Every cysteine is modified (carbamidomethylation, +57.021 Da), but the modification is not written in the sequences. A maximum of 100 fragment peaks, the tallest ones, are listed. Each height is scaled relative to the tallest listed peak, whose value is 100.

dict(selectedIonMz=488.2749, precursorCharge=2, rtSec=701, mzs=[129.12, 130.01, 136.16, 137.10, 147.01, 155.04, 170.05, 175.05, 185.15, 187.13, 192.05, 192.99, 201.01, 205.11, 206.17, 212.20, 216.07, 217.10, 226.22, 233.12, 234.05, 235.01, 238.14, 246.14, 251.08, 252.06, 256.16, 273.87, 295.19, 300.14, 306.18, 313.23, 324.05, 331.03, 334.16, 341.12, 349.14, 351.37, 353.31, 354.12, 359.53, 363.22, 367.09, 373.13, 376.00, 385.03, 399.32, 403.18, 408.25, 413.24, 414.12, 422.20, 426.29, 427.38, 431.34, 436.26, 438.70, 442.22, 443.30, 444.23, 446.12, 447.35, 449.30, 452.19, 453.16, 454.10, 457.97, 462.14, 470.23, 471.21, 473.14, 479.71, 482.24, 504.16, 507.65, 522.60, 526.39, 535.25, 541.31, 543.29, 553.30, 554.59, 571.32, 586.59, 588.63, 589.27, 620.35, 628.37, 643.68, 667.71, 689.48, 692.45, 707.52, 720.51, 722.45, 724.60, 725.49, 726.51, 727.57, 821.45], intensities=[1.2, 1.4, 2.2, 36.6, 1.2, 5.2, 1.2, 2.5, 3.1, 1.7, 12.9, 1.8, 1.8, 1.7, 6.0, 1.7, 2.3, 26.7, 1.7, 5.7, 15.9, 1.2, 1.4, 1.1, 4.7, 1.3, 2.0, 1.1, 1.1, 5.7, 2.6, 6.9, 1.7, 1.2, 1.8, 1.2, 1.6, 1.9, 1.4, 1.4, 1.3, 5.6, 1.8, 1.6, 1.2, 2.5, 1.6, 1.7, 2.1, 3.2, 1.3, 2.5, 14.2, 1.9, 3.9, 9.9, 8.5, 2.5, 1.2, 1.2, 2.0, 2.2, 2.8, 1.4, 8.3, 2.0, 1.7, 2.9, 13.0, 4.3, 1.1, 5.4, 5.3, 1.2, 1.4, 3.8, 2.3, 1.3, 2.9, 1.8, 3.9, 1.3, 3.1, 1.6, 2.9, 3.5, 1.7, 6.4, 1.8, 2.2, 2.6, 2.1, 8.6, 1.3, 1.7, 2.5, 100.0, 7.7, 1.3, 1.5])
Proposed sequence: NK[Label:13C(6)15N(2)]PSDLGTK[Label:13C(6)15N(2)] (0.99)
Modified residues: a heavy SILAC label on K2 and a heavy SILAC label on K9
Molecular formula: C28[13C]12H70N8[15N]4O15
Calculated monoisotopic mass: 974.5368 Da
Precursor mass error: -1.5 ppm
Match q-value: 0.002
Source protein: Stress-induced-phosphoprotein 1 (STIP1, P31948)
Location: 161-169
Precursor neutral mass: 974.535 Da
Residues the ladder does not order: N1-K2, G7-K9
Fragment ions: 313.23 (y3) | 426.29 (y4) | 541.31 (y5) | 628.37 (y6) | 725.49 (y7) | 363.22 (y7 2+) | 251.08 (b2) | 137.10 (y1-H2O) | 408.25 (y4-H2O) | 233.12 (b2-H2O) | 234.05 (b2-NH3) | 427.38 (y4 isotope) | 726.51 (y7 isotope)

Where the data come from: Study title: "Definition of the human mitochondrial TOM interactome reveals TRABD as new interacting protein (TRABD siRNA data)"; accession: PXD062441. The sample was prepared from Homo sapiens. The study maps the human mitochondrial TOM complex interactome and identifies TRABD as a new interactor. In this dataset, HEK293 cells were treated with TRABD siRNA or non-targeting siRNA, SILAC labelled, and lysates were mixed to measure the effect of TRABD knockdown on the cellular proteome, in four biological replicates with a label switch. The sample: strain: HEK293 Flp-In T-REx; material: whole cell lysate; medium: SILAC DMEM high glucose with 10% dialyzed FBS; time: 72 h after siRNA transfection; silac mix: TRABD siRNA versus non-targeting siRNA. Proteolysis was carried out with trypsin. Instrument used: Orbitrap Ascend. Fragmentation used: HCD. The fragment scans are low resolution (about ±0.5 m/z).